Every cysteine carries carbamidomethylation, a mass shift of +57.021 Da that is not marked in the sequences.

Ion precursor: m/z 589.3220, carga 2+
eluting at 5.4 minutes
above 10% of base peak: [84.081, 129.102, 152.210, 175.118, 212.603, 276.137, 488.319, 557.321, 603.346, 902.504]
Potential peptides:
  M(+15.99)KGNKDVITR: fairly high, 90%
Formula: C48H88N16O16S | Calculated mass: 1176.6285 Da | Precursor mass error: +0.8 ppm | Intensity explained: 61% | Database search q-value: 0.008 | Residues whose order the peaks leave open: M1-K2, G3-K5, V7-T9
Peak identities: 84.08 (Imm-K-NH3) | 175.12 (y1) | 276.14 (b2) | 488.32 (y4) | 557.32 (parent-CH4SO(2+)) | 603.35 (y5) | 902.50 (y8)

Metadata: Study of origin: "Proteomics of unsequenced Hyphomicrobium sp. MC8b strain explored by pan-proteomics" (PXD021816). Taxonomy: Hyphomicrobium sp. MC8b. Recorded for this sample: strain: MC8b; material: cells; medium: mineral minimal medium; time: exponential phase; genome: PRJEB40967. Peptides were produced with trypsin as the protease. Acquisition was done on Q Exactive HF.